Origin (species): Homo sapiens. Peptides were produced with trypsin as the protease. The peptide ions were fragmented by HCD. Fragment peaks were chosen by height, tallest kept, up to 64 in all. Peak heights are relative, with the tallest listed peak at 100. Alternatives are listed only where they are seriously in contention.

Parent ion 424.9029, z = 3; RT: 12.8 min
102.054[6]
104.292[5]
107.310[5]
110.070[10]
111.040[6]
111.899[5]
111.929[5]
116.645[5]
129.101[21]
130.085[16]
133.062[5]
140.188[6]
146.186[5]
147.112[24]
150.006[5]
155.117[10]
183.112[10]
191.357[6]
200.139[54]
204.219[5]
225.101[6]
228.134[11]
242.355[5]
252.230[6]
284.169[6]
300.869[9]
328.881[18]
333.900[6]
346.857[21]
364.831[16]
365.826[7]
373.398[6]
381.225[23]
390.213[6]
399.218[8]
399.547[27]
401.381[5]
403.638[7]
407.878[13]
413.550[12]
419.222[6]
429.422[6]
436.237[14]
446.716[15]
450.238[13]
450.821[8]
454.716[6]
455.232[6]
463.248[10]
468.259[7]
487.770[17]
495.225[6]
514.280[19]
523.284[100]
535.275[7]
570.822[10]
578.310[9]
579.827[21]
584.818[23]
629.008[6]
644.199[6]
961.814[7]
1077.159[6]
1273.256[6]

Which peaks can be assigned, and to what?
147.112 y1 +K | 284.169 y2 +H | 381.225 y3 +P | 468.259 y4 +S | 487.770 y8++ | 523.284 y9++ +A | 579.827 y10++ +L | 228.134 b2 +NL | 129.101 y1-H2O | 130.085 y1-NH3 | 450.238 y4-H2O | 514.280 y9-H2O++ | 570.822 y10-H2O++ | 200.139 a2 | 419.222 p-NH3+++ | 110.070 immonium H

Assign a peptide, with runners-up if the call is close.
NLANRVHSPHK
How sure: 99%
Other contenders: none

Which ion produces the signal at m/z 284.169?
The signal at m/z 284.169 is annotated y2: the last 2 residues (HK), charge 1+.

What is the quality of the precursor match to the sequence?
Since the calculated m/z is 424.9022, the error works out to +1.7 ppm.

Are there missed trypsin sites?
Yes; the enzyme missed 1, after R5.

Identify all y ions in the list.
y1, y2, y3, y4, y8, y9 and y10.